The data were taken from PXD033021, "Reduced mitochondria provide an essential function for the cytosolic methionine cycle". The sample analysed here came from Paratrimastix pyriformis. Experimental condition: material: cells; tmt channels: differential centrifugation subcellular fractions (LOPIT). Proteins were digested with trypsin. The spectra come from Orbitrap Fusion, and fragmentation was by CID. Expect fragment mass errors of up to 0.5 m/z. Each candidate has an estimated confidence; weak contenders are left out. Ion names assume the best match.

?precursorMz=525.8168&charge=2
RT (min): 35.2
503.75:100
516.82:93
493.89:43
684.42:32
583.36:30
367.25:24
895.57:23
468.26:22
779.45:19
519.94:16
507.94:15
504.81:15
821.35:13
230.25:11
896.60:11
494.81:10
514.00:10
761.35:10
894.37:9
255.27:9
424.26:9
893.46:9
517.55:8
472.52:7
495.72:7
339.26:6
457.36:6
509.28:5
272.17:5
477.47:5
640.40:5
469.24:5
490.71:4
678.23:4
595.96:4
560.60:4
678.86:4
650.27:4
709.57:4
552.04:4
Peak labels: y2 +PR = 272.17, y5 +PIT = 583.36, y6 +T = 684.42, b1 +[TMT6plex]-H = 367.25, b2 +T = 468.26, b5 +PIT = 779.45, a1 = 339.26, prec-H2O++ = 516.82
First choice: [TMT6plex]-HTPITPR
Confidence: 0.95
PTMs: a TMT 6/10/11-plex tag on the N-terminus
Formula: C44[13C]4H80N13[15N]O12
Calculated mass: 1049.6185 Da
Precursor error: +0.6 ppm
Backbone bonds with an ion: 3 of 6
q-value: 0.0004
Protein match: DNA helicase (PAPYR_5678, A0ABQ8ULA4)
Organism: Paratrimastix pyriformis
Measured neutral mass: 1049.619 Da